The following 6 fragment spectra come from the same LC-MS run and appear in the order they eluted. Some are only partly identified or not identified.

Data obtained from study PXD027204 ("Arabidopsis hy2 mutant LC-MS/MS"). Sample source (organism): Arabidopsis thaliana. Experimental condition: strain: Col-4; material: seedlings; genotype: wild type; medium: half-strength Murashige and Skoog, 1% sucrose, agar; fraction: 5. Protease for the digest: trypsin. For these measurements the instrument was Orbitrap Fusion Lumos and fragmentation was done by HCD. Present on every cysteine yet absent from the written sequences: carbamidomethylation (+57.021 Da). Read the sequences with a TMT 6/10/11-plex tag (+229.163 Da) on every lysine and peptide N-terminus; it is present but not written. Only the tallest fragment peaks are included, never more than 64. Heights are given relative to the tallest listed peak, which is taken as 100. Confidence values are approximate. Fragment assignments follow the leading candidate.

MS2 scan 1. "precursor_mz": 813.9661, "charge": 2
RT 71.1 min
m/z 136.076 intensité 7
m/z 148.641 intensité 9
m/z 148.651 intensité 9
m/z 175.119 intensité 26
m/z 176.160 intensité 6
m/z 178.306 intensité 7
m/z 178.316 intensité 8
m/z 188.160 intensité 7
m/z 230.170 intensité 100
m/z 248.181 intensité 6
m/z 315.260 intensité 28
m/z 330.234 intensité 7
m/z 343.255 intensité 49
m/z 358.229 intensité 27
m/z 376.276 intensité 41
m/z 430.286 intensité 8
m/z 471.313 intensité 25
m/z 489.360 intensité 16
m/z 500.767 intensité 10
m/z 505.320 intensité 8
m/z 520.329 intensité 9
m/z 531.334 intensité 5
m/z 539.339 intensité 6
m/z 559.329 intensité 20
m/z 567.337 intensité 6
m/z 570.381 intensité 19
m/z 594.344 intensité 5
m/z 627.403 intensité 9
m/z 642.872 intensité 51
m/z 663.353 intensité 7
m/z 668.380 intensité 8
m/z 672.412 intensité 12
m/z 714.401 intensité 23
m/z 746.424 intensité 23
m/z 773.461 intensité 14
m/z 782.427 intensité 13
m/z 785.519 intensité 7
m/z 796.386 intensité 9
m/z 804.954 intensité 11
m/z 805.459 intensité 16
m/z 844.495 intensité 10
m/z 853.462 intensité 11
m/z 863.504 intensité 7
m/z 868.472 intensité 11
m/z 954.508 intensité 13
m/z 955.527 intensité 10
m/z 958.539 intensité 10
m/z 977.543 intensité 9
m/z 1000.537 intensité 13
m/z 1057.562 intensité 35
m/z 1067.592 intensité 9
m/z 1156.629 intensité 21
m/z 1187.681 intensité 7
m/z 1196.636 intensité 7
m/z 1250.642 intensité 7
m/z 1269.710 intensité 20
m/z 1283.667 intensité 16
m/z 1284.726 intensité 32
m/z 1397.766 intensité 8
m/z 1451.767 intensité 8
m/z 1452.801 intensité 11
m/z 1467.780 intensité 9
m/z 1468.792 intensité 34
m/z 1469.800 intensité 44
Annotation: y1 at 376.276 | y2 at 505.320 | y3 at 668.380 | y4 at 782.427 | y5 at 853.462 | y6 at 954.508 | y7 at 1067.592 | y8 at 1196.636 | y9 at 1283.667 | b1 at 343.255 | b2 at 430.286 | b3 at 559.329 | b4 at 672.412 | b5 at 773.461 | b6 at 844.495 | b7 at 958.539 | b9 at 1250.642 | a1 at 315.260 | a3 at 531.334 | precursor-NH3^2+ at 804.954 | immonium Y at 136.076 | cleaved tag at 230.170 | precursor-NH3^2+ 13C at 805.459
Best match: LSELTANYEK as its M+1 isotope [confident]
Calculated mass: 1624.9078 Da | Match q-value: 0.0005

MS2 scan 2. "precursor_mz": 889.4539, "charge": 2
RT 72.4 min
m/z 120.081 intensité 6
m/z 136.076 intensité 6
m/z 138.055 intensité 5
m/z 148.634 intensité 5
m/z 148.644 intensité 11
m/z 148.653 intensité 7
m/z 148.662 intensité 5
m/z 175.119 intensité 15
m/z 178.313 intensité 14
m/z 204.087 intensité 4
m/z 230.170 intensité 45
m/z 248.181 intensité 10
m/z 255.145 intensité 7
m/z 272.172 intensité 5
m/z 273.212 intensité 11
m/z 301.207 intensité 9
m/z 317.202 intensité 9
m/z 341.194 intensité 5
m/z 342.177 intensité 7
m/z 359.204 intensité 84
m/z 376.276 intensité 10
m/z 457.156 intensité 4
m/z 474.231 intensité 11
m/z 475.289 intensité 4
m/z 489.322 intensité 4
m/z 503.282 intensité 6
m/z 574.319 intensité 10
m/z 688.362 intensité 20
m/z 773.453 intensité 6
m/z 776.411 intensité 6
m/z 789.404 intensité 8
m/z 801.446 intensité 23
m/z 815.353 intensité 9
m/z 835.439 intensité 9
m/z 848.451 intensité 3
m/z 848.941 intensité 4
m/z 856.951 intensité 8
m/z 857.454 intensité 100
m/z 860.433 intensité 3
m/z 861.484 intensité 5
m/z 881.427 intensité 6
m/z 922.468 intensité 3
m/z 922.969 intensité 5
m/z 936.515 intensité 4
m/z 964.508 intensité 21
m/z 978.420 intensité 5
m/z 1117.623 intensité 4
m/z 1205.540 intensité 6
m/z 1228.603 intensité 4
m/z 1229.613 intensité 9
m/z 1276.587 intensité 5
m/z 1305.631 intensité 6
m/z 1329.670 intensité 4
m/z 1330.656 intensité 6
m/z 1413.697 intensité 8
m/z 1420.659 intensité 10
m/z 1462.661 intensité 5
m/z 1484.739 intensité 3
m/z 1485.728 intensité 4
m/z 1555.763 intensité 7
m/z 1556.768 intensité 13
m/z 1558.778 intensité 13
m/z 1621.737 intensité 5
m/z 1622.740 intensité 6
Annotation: y1 at 175.119 | y2 at 272.172 | y11 at 1228.603 | y12 at 1329.670 | b1 at 301.207 | y2-NH3 at 255.145 | a1 at 273.212 | precursor-CH4SO^2+ at 856.951 | immonium F at 120.081 | immonium Y at 136.076 | cleaved tag at 230.170 | precursor-CH4SO^2+ 13C at 857.454 | y11 13C at 1229.613
Best match: AM(ox)TGGYVGQTFFPR as its M+1 isotope [likely]

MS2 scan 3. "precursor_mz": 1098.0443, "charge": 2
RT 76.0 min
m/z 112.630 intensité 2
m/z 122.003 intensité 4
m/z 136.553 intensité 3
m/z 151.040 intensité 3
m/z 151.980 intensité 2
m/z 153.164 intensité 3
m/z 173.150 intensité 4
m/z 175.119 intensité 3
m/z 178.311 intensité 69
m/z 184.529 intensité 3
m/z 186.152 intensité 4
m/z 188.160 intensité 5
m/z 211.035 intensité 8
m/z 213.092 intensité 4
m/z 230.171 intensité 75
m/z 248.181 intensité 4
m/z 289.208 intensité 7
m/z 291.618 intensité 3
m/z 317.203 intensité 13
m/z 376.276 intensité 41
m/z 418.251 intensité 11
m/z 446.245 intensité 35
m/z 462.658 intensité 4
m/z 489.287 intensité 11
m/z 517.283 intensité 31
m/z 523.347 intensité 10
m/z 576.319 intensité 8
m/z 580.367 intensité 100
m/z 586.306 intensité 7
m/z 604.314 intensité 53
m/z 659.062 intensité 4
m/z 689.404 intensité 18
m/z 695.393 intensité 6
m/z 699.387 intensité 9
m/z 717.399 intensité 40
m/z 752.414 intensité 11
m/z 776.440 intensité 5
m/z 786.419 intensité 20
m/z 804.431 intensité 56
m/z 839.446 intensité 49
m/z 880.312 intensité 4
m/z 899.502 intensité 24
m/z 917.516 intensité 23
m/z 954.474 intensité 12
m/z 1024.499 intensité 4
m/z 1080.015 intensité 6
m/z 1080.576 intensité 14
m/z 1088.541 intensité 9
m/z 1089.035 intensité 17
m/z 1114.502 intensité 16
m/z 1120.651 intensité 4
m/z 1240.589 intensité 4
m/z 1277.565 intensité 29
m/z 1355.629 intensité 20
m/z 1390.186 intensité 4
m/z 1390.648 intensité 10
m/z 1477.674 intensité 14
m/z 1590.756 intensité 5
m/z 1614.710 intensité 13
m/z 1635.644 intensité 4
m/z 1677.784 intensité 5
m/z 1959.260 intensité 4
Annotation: y1 at 376.276 | y2 at 523.347 | y3 at 580.367 | y4 at 695.393 | y5 at 752.414 | y6 at 839.446 | y7 at 954.474 | y8 at 1114.502 | y9 at 1277.565 | y10 at 1390.648 | y11 at 1477.674 | y12 at 1590.756 | y13 at 1677.784 | b1 at 317.203 | b2 at 446.245 | b3 at 517.283 | b4 at 604.314 | b5 at 717.399 | b6 at 804.431 | b7 at 917.516 | b8 at 1080.576 | b10 at 1355.629 | b13 at 1614.710 | b4-H2O at 586.306 | b5-H2O at 699.387 | b6-H2O at 786.419 | b7-H2O at 899.502 | a1 at 289.208 | a2 at 418.251 | a3 at 489.287 | a4 at 576.319 | a5 at 689.404 | a6 at 776.440 | precursor-H2O^2+ at 1088.541 | precursor-NH3^2+ at 1089.035 | cleaved tag at 230.171
Best match: SEASLSIYCDSGDGFK as its M+1 isotope [confident]
Calculated mass: 2193.0665 Da | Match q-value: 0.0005

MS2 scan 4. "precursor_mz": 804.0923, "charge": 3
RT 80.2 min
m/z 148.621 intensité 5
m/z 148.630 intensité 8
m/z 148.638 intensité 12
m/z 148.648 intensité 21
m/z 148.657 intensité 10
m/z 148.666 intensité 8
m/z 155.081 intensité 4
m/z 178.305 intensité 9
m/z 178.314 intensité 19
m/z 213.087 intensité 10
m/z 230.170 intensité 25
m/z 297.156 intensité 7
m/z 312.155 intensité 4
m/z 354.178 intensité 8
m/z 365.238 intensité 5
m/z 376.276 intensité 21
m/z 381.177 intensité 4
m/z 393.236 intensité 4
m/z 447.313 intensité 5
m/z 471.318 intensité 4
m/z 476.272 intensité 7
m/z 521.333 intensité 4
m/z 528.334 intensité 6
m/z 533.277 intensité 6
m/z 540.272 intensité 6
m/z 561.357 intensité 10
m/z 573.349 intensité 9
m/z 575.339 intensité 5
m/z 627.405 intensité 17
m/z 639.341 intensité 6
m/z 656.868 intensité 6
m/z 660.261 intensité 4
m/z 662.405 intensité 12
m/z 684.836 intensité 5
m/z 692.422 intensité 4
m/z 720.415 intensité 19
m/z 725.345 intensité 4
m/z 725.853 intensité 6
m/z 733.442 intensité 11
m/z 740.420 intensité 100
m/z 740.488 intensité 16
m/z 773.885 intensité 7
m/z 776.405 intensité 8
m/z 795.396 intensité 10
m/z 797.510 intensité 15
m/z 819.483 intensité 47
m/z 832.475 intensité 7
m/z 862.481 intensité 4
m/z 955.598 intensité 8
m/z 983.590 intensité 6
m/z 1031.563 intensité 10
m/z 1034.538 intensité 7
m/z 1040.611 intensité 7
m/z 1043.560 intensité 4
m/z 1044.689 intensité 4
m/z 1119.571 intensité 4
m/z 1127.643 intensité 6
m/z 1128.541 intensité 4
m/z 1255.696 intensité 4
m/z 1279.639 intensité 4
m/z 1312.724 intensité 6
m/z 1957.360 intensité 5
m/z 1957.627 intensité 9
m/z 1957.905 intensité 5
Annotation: y1 at 376.276 | y2 at 447.313 | y3 at 561.357 | y4 at 662.405 | y5 at 733.442 | y6 at 862.481 | y8 at 1034.538 | y11 at 1279.639 | b3 at 573.349 | b4 at 720.415 | b5 at 819.483 | b7 at 1031.563 | a4 at 692.422 | internal VPD at 312.155 | cleaved tag at 230.170
Best match: ETLFVPDVSSAGDEATNAK as its M+1 isotope [confident]
Calculated mass: 2408.2477 Da | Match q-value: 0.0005

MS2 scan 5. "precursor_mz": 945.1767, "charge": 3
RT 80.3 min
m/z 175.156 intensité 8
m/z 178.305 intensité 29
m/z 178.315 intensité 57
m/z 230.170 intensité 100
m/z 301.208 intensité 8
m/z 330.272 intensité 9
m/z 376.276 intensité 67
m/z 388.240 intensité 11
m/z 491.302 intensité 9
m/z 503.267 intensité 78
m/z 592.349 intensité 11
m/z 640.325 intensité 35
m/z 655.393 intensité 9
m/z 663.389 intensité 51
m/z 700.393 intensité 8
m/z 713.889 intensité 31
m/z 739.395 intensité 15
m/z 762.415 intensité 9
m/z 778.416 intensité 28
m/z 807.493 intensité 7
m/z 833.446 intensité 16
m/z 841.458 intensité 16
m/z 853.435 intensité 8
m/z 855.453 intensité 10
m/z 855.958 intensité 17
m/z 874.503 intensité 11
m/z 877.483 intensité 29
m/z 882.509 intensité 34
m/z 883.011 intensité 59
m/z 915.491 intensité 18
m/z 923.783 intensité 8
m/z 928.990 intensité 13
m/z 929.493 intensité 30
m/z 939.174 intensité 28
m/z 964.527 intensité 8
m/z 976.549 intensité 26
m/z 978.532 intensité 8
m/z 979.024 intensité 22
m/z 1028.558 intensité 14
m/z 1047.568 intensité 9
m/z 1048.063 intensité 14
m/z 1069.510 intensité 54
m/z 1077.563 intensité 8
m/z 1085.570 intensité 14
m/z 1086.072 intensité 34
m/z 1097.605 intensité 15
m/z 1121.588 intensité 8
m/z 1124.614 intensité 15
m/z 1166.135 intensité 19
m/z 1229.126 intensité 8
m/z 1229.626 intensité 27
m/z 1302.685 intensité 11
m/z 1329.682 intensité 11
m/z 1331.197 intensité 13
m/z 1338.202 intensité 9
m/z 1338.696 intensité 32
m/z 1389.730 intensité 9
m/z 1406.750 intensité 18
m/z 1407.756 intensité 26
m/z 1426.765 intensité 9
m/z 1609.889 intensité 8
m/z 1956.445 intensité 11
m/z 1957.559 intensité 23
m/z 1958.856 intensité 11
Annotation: y1 at 376.276 | y2 at 491.302 | y3 at 592.349 | y4 at 663.389 | y5 at 778.416 | y6 at 877.483 | y7 at 976.549 | y10 at 1406.750 | y11^2+ at 882.509 | y14^2+ at 1047.568 | b1 at 301.208 | b2 at 388.240 | b3 at 503.267 | b4 at 640.325 | b5 at 739.395 | b6 at 853.435 | b8 at 1069.510 | b9 at 1426.765 | b9^2+ at 713.889 | b10^2+ at 762.415 | b11^2+ at 855.453 | b12^2+ at 928.990 | b15^2+ at 1085.570 | b18^2+ at 1229.126 | y10-NH3 at 1389.730 | precursor-NH3^3+ at 939.174 | cleaved tag at 230.170 | b11^2+ 13C at 855.958 | y11^2+ 13C at 883.011 | b12^2+ 13C at 929.493 | y14^2+ 13C at 1048.063 | b15^2+ 13C at 1086.072 | b18^2+ 13C at 1229.626 | y10 13C at 1407.756
Best match: ASDHVNTDKPWFVVDATDK as its M+1 isotope [confident]
Calculated mass: 2831.5062 Da | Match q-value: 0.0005

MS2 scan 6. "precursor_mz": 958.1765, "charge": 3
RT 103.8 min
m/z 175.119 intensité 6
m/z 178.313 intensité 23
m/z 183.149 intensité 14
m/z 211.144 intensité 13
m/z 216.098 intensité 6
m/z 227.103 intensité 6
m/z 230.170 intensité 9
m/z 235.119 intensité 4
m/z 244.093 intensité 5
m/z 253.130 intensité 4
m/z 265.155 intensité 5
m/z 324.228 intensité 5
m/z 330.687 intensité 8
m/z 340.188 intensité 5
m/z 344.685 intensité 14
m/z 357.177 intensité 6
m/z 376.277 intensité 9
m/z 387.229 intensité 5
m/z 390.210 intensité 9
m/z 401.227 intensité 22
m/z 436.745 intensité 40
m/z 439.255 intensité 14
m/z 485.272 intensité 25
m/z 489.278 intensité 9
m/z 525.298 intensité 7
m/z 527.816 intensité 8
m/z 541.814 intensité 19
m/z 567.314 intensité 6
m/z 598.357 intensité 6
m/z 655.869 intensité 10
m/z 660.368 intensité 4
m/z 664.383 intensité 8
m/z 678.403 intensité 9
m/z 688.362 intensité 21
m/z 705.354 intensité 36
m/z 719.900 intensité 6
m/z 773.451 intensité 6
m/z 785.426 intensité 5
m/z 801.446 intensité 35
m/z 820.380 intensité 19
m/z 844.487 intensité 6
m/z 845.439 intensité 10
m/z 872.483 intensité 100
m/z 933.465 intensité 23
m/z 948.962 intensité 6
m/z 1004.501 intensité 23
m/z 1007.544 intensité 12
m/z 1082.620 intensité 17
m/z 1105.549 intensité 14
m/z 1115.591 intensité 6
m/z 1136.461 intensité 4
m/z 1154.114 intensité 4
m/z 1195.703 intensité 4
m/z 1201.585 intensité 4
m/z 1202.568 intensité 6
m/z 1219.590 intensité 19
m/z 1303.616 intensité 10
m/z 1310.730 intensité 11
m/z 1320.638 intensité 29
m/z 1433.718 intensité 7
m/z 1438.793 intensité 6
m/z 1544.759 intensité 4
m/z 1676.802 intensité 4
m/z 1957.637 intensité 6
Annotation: y1 at 175.119 | y3 at 390.210 | y4 at 489.278 | y6 at 705.354 | y7 at 820.380 | y8 at 933.465 | y9 at 1004.501 | y10 at 1105.549 | y11 at 1219.590 | y12 at 1320.638 | y13 at 1433.718 | y15 at 1676.802 | b3 at 525.298 | b4 at 688.362 | b4^2+ at 344.685 | b5 at 801.446 | b5^2+ at 401.227 | b6 at 872.483 | b6^2+ at 436.745 | b7^2+ at 485.272 | b8 at 1082.620 | b8^2+ at 541.814 | b9 at 1195.703 | b9^2+ at 598.357 | b10 at 1310.730 | b10^2+ at 655.869 | b11 at 1438.793 | b11^2+ at 719.900 | y11-H2O at 1201.585 | y11-NH3 at 1202.568 | y12-NH3 at 1303.616 | y14-NH3 at 1544.759 | a4 at 660.368 | a5 at 773.451 | a6 at 844.487 | internal PI-CO at 183.149 | internal PI at 211.144 | internal TN at 216.098 | internal DQ at 244.093 | internal PII at 324.228 | internal IDQ at 357.177 | internal PIID at 439.255 | internal PIIDQ at 567.314 | cleaved tag at 230.170
Best match: THGYLAPIIDQLTNTALDSEVTNR as its M+1 isotope [confident]
Calculated mass: 2870.4977 Da | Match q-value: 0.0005